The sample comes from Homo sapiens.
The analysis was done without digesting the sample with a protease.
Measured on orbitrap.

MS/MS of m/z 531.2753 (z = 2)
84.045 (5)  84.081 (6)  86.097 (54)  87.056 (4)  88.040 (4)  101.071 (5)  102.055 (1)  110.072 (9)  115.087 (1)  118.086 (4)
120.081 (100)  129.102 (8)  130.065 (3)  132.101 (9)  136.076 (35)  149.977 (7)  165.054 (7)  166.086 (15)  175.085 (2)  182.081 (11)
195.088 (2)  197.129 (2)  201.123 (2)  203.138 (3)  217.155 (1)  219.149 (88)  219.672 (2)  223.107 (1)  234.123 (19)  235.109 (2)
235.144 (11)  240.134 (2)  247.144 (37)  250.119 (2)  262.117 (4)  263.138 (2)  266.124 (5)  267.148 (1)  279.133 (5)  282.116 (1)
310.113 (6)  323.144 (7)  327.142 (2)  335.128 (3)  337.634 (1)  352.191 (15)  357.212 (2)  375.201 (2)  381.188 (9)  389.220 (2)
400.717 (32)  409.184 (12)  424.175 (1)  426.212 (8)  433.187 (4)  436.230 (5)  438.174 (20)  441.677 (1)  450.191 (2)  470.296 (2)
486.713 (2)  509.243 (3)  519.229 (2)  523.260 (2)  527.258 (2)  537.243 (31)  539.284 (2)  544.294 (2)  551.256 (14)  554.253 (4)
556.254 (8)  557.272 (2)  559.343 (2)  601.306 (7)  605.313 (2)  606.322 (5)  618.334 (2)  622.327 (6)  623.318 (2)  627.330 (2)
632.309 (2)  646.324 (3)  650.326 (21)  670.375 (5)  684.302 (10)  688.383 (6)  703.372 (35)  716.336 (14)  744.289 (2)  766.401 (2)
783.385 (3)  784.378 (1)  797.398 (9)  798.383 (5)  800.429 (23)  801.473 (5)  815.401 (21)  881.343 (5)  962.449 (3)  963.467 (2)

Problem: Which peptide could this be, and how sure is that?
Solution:
- VFVDGHQLF (confidence 99%)

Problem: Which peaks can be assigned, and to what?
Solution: 84.045 Imm-Q-NH3, 86.097 Imm-L/I, 88.040 Imm-D, 101.071 Imm-Q, 110.072 Imm-H, 120.081 Imm-F, 166.086 y1, 195.088 int(GH), 219.149 a2, 247.144 b2, 266.124 int(HQ), 310.113 int(DGH), 323.144 int(GHQ), 389.220 y3-H2O, 409.184 int(VDGH), 436.230 int(GHQL), 438.174 int(DGHQ), 527.258 y4-NH3, 544.294 y4, 601.306 y5, 716.336 y6, 783.385 b7, 797.398 y7-H2O, 798.383 y7-NH3, 815.401 y7